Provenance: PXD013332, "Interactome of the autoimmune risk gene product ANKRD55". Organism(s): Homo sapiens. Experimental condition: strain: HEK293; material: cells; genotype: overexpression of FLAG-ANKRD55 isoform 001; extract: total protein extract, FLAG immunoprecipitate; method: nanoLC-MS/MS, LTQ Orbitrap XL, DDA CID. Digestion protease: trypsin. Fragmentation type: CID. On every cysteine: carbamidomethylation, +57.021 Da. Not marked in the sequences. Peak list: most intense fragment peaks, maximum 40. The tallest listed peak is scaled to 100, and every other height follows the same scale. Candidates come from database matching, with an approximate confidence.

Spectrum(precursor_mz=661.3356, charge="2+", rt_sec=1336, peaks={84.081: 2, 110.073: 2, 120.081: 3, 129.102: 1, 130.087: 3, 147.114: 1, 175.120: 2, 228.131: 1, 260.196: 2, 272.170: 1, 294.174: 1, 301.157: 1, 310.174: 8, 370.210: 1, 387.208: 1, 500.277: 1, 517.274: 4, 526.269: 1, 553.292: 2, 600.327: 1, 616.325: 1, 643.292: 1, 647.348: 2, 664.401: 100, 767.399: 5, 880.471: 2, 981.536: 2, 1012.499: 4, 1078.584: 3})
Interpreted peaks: 147.114 is y1 +K; 310.174 is y2 +Y; 1012.499 is b10; 129.102 is y1-H2O; 130.087 is y1-NH3; 84.081 is imm(K-NH3)
Interpretation: VACNASIPAQYK
Probability: 60%